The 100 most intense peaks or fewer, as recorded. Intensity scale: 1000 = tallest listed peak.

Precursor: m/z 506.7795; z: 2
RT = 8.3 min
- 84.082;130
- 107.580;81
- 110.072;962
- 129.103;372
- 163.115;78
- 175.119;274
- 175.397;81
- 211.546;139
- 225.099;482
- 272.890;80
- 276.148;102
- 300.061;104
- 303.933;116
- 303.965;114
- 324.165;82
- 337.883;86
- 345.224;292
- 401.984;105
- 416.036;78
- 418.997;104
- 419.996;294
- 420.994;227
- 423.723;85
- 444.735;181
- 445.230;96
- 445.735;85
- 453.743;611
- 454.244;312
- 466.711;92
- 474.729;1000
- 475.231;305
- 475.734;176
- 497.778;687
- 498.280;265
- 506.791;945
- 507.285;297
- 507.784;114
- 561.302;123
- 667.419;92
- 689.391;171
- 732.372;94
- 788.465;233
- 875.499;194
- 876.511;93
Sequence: HSVKTDGLR
Match confidence: 0.99
Modifications: none; Elemental formula: C42H73N15O14; Matched intensity: 37%; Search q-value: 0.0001; From protein: Titin (Ttn, A2ASS6); Measured neutral mass: 1011.544 Da; Residues whose order the peaks leave open: T5-D6, G7-L8
Peak labels: 110.07 [imm(H)]; 497.78 [precursor-H2O^2+]; 225.10 [b2]; 345.22 [y3]; 175.12 [y1]; 498.28 [precursor-H2O^2+ iso1]; 788.47 [y7]; 875.50 [y8]; 689.39 [y6]; 84.08 [imm(K-NH3)]; 561.30 [y5]; 324.17 [b3]

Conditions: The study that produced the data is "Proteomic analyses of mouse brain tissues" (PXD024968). The sample was prepared from Mus musculus. Proteins were cut into peptides with trypsin. Instrument: Q Exactive HF (fragmentation by HCD).